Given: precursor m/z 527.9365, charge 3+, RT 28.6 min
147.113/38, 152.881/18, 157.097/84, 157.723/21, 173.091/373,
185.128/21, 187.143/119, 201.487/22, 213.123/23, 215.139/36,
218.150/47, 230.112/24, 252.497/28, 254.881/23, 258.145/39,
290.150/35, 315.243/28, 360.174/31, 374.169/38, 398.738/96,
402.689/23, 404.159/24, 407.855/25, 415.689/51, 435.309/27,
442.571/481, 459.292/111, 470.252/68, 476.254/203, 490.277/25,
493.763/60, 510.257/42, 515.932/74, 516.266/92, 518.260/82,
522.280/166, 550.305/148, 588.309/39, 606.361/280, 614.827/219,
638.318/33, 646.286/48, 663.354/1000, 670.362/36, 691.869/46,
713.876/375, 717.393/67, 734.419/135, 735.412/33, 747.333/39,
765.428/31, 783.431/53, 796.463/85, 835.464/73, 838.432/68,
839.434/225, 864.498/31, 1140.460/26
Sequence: DC(+57.02)KELTTQFAAVAK
Assignment confidence: firm
Modified residues: carbamidomethylation on C2; Elemental formula: C68H112N18O23S; Calculated mass: 1580.7868 Da; Share of listed intensity explained: 16%; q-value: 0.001
Marked peaks:
147.113/38 <y1>, 152.881/18 <n/a>, 157.097/84 <n/a>, 157.723/21 <n/a>, 173.091/373 <n/a>,
185.128/21 <n/a>, 187.143/119 <n/a>, 201.487/22 <n/a>, 213.123/23 <n/a>, 215.139/36 <n/a>,
218.150/47 <y2>, 230.112/24 <n/a>, 252.497/28 <n/a>, 254.881/23 <n/a>, 258.145/39 <n/a>,
290.150/35 <n/a>, 315.243/28 <n/a>, 360.174/31 <n/a>, 374.169/38 <b6^2>, 398.738/96 <n/a>,
402.689/23 <n/a>, 404.159/24 <b3>, 407.855/25 <n/a>, 415.689/51 <b7-H2O^2>, 435.309/27 <n/a>,
442.571/481 <n/a>, 459.292/111 <y5>, 470.252/68 <n/a>, 476.254/203 <n/a>, 490.277/25 <n/a>,
493.763/60 <n/a>, 510.257/42 <n/a>, 515.932/74 <n/a>, 516.266/92 <n/a>, 518.260/82 <n/a>,
522.280/166 <n/a>, 550.305/148 <n/a>, 588.309/39 <n/a>, 606.361/280 <y6>, 614.827/219 <n/a>,
638.318/33 <n/a>, 646.286/48 <b5>, 663.354/1000 <n/a>, 670.362/36 <n/a>, 691.869/46 <n/a>,
713.876/375 <n/a>, 717.393/67 <y7-NH3>, 734.419/135 <y7>, 735.412/33 <n/a>, 747.333/39 <b6>,
765.428/31 <n/a>, 783.431/53 <n/a>, 796.463/85 <n/a>, 835.464/73 <y8>, 838.432/68 <n/a>,
839.434/225 <n/a>, 864.498/31 <n/a>, 1140.460/26 <n/a>

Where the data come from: The sample is from Ferrimicrobium acidiphilum DSM 19497. Experimental condition: strain: DSM 19497; material: cells. Proteins were subjected to digestion with trypsin. Note that the data were acquired on Orbitrap Fusion with HCD fragmentation.